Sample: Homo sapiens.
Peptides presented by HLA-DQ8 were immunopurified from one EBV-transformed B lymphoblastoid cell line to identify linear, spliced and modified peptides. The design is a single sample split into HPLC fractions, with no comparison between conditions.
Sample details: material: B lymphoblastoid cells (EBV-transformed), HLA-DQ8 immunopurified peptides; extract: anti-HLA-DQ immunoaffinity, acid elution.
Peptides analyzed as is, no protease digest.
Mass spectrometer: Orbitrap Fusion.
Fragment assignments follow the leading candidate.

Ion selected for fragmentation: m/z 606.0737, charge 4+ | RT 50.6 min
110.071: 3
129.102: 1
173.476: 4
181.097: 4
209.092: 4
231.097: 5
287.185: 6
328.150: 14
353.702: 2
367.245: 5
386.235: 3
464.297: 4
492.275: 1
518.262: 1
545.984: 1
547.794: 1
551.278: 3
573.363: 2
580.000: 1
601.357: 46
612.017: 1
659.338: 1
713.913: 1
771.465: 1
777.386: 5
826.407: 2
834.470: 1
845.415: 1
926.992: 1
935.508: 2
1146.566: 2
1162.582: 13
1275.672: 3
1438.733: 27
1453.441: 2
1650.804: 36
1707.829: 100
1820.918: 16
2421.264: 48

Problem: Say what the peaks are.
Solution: y5^2 = 353.702, y9 = 1162.582, y10 = 1275.672, y11 = 1438.733, y12^2 = 777.386, y13 = 1650.804, y14 = 1707.829, y15 = 1820.918, b3 = 367.245, b4 = 464.297, b5 = 601.357, b7 = 771.465, b7^2 = 386.235, b9^2 = 492.275, y14-H2O^2 = 845.415, a5 = 573.363, parent = 2421.264, TE internal = 231.097, PTE internal = 328.150, Imm-H = 110.071

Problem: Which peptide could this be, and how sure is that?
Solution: RPIPHIGPDYIPTEEERRVF
Conf.: 0.99
Not ruled out: n/a

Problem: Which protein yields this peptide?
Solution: OCIA domain-containing protein 1 (OCIAD1, Q9NX40), residues 16 to 35.

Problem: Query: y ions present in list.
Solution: y5, y9, y10, y11, y12, y13, y14 and y15.

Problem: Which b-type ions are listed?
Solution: b3, b4, b5, b7 and b9.

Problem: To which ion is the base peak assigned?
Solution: That's y14 at m/z 1707.829, in other words the last 14 residues (GPDYIPTEEERRVF), charge 1+.